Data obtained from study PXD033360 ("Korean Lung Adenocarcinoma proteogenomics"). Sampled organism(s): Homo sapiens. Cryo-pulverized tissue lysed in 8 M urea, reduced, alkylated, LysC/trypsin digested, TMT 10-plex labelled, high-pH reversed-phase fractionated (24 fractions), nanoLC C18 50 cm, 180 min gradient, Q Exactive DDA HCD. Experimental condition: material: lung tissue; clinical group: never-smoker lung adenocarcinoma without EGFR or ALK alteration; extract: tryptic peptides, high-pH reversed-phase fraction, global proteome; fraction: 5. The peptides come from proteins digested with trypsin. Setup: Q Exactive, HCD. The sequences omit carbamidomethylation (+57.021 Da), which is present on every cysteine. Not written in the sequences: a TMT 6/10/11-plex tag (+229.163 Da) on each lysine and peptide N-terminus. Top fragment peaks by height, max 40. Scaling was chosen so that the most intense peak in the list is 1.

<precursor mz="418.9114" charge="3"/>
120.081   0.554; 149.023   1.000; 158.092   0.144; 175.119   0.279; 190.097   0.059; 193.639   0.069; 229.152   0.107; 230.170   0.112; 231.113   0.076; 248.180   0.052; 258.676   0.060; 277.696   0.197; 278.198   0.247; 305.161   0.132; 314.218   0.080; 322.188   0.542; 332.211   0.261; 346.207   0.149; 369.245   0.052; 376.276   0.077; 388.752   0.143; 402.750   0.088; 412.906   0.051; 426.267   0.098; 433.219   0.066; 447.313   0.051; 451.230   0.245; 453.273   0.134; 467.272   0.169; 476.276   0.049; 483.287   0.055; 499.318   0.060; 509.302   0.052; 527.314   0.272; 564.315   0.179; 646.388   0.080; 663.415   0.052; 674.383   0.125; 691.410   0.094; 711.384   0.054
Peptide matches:
  RGTFIEFR (99%)
Mods: only the fixed ones | Molecular formula: C55[13C]4H92N15[15N]O14 | Precursor error: +3.2 ppm | Share of listed intensity explained: 55% | Bond coverage: 6 of 7 | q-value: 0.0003
Marked peaks: [(120.081, "imm. F"), (158.092, "y1-NH3"), (175.119, "y1"), (193.639, "b1²⁺"), (230.170, "intact tag"), (305.161, "y2-NH3"), (322.188, "y2"), (346.207, "b4²⁺"), (402.750, "b5²⁺"), (412.906, "prec-H2O³⁺"), (426.267, "b2-NH3"), (433.219, "y3-H2O"), (451.230, "y3"), (467.272, "b6²⁺"), (527.314, "b3-NH3"), (564.315, "y4"), (663.415, "a4"), (674.383, "b4-NH3"), (691.410, "b4"), (711.384, "y5")]